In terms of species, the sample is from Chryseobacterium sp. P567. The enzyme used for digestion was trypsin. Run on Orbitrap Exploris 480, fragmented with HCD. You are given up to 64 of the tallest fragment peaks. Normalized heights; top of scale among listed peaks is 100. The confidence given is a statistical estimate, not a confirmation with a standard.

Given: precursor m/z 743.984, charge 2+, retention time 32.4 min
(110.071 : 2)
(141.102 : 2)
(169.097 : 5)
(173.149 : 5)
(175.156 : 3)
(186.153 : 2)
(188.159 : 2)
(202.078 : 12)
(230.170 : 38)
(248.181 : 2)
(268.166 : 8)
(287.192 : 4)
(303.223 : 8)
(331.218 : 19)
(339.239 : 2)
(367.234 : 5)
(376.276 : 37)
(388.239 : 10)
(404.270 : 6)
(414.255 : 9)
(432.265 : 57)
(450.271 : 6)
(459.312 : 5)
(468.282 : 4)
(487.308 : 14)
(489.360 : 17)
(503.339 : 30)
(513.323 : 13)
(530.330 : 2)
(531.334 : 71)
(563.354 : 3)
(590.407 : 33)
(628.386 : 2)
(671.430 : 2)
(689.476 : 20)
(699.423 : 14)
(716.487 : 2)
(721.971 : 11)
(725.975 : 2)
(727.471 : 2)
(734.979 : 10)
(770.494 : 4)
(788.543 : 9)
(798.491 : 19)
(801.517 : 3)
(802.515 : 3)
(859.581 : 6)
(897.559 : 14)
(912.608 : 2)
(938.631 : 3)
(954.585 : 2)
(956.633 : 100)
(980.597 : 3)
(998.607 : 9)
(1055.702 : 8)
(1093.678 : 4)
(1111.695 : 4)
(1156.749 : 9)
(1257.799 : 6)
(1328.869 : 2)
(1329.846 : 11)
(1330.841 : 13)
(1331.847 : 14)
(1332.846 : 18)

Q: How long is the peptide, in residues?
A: Its length is 10 residues.

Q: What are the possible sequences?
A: [+229.1629]-TTVPAVVTIK[+229.1629]
Certainty: 99%

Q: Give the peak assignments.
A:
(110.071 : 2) unknown
(141.102 : 2) PA-CO internal
(169.097 : 5) PA internal
(173.149 : 5) unknown
(175.156 : 3) unknown
(186.153 : 2) unknown
(188.159 : 2) unknown
(202.078 : 12) unknown
(230.170 : 38) cleaved tag
(248.181 : 2) unknown
(268.166 : 8) VPA internal
(287.192 : 4) unknown
(303.223 : 8) a1
(331.218 : 19) b1
(339.239 : 2) unknown
(367.234 : 5) VPAV internal
(376.276 : 37) y1
(388.239 : 10) unknown
(404.270 : 6) a2
(414.255 : 9) b2-H2O
(432.265 : 57) b2
(450.271 : 6) unknown
(459.312 : 5) unknown
(468.282 : 4) PAVVT internal
(487.308 : 14) unknown
(489.360 : 17) y2
(503.339 : 30) a3
(513.323 : 13) b3-H2O
(530.330 : 2) unknown
(531.334 : 71) b3
(563.354 : 3) unknown
(590.407 : 33) y3
(628.386 : 2) b4
(671.430 : 2) a5
(689.476 : 20) y4
(699.423 : 14) b5
(716.487 : 2) unknown
(721.971 : 11) unknown
(725.975 : 2) unknown
(727.471 : 2) unknown
(734.979 : 10) prec-H2O^2+
(770.494 : 4) a6
(788.543 : 9) y5
(798.491 : 19) b6
(801.517 : 3) unknown
(802.515 : 3) unknown
(859.581 : 6) y6
(897.559 : 14) b7
(912.608 : 2) unknown
(938.631 : 3) y7-H2O
(954.585 : 2) unknown
(956.633 : 100) y7
(980.597 : 3) b8-H2O
(998.607 : 9) b8
(1055.702 : 8) y8
(1093.678 : 4) b9-H2O
(1111.695 : 4) b9
(1156.749 : 9) y9
(1257.799 : 6) unknown
(1328.869 : 2) unknown
(1329.846 : 11) unknown
(1330.841 : 13) unknown
(1331.847 : 14) unknown
(1332.846 : 18) unknown

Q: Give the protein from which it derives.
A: PDZ domain-containing protein (EG352_17010, A0AAD0YXV7, Chryseobacterium indologenes), residues 68 to 77 (other genes whose proteins hold it: 5).